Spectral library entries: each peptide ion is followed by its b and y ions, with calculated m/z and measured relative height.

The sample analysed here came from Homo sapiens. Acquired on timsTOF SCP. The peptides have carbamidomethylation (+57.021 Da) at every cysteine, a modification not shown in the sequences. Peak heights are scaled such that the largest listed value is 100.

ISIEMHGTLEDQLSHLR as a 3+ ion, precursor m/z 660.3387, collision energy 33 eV
[377.222] 60.6 "y6(2+)";
[425.262] 48.8 "y3";
[499.257] 100.0 "y8(2+)";
[512.294] 54.7 "y4";
[556.276] 6.5 "b10(2+)";
[625.378] 30.0 "y5";
[634.833] 78.8 "y11(2+)";
[703.363] 93.5 "y12(2+)";
[711.349] 26.5 "b6";
[753.437] 64.7 "y6";
[833.404] 24.1 "y14(2+)";
[846.406] 48.8 "b15(2+)";
[868.464] 63.5 "y7";
[869.419] 25.9 "b8";
[889.946] 60.6 "y15(2+)";
[933.462] 52.9 "y16(2+)";
[982.503] 54.1 "b9";
[997.506] 25.3 "y8"

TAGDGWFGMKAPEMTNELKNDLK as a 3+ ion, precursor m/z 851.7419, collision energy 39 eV
[260.197] 75.6 "y2";
[345.140] 66.4 "b4";
[487.269] 96.2 "y8(2+)";
[489.267] 50.4 "y4";
[588.241] 100.0 "b6";
[603.313] 93.9 "y10(2+)";
[674.803] 73.3 "b13(2+)";
[716.361] 64.1 "y12(2+)";
[730.446] 36.6 "y6";
[735.310] 64.1 "b7";
[815.927] 84.0 "y14(2+)";
[909.958] 64.1 "y16(2+)";
[973.531] 38.2 "y8";
[1074.579] 70.2 "y9";
[1147.514] 67.2 "b21(2+)"

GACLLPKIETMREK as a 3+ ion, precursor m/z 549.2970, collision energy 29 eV
[289.096] 39.6 "b3";
[332.676] 28.0 "y5(2+)";
[370.710] 41.8 "b7(2+)";
[402.181] 64.5 "b4";
[453.739] 26.2 "y7(2+)";
[515.265] 21.7 "b5";
[517.787] 24.7 "y8(2+)";
[563.297] 5.5 "y4";
[566.313] 51.4 "y9(2+)";
[622.855] 100.0 "y10(2+)";
[664.345] 39.6 "y5";
[679.397] 89.4 "y11(2+)";
[740.412] 20.4 "b7";
[750.389] 24.7 "b13(2+)";
[759.413] 25.4 "y12(2+)";
[793.387] 22.9 "y6";
[853.496] 7.8 "b8";
[906.471] 23.4 "y7";
[982.539] 14.6 "b9";
[1034.566] 21.9 "y8";
[1131.619] 13.6 "y9"

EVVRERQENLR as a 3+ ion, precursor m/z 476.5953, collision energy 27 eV
[385.219] 31.2 "b6(2+)";
[408.228] 92.2 "y6(2+)";
[472.749] 100.0 "y7(2+)";
[513.770] 84.4 "b8(2+)";
[531.289] 61.0 "y4";
[570.791] 61.7 "b9(2+)";
[600.334] 65.2 "y9(2+)";
[613.330] 78.7 "b5";
[627.333] 63.1 "b10(2+)";
[659.347] 14.9 "y5"